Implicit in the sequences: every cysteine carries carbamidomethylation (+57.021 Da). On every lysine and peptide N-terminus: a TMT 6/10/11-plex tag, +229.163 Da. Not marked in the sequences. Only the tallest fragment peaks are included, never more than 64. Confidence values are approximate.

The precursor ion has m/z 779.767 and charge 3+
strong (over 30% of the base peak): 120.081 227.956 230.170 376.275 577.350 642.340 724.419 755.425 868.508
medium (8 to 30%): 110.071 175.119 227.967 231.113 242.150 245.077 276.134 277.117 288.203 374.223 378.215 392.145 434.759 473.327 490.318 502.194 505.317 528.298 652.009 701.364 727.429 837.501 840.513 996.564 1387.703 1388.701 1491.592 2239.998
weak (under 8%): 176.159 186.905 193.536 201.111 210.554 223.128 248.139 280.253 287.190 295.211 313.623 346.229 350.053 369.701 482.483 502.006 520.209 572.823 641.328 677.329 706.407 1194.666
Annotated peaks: y1 +K (376.275), y2 +N (490.318), y3 +S (577.350), y4 +F (724.419), y5 +L (837.501), y8 +EDI (1194.666), b1 +G (287.190), b2 +S (374.223), b4 +PG (528.298), b5 +N (642.340), b6 +L (755.425), b7 +L (868.508), b8 +Q (996.564), b11 +FED (1387.703), y4-H2O (706.407), a2 (346.229), a6 (727.429), a7 (840.513), internal LQ (242.150), internal ED (245.077), internal QF-CO (248.139), internal QF (276.134), internal FE (277.117), internal FED (392.145), imm(F) (120.081), intact tag (230.170), b11 isotope (1388.701)
Candidates, best first:
* GSPGNLLQFEDILFSNK	secure
PTMs: only the fixed ones
Molecular formula: C101[13C]8H171N23[15N]2O31
Observed mass: 2336.279 Da
Residues the ladder does not order: P3-G4, E10-D11

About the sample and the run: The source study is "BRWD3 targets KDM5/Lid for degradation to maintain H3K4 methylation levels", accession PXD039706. The biological source of the sample is Drosophila melanogaster. The sample: material: embryos; time: 18-24 h after egg laying; extract: anti-HA immunoprecipitation; mixed conditions: BRWD3-HA IP and Oregon-R control IP, 3 replicates each. Digestion of the proteins employed trypsin. Mass spectrometer Orbitrap Fusion, fragmentation HCD.